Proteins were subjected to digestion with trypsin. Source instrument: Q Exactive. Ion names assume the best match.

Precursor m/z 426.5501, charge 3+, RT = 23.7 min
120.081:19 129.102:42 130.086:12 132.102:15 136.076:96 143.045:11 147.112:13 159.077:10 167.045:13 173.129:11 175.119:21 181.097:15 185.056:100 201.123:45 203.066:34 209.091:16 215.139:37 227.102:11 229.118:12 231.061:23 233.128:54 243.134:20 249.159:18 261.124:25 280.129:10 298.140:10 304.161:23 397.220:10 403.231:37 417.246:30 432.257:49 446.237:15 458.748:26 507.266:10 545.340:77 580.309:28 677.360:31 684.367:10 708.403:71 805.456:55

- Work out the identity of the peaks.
  y1-H2O at 129.10; y1-NH3 at 130.09; Imm-Y at 136.08; y1 at 147.11; int. DL-CO at 201.12; a2 at 203.07; int. EP-H2O at 209.09; int. LE-CO at 215.14; int. EP at 227.10; int. DL at 229.12; b2 at 231.06; int. PY-CO at 233.13; int. LE at 243.13; int. PY at 261.12; y6++ at 403.23; y3 at 432.26; y7-H2O++ at 458.75; y4 at 545.34; y5 at 708.40; y6 at 805.46

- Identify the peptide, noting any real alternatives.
  DDLEPYIERK (secure)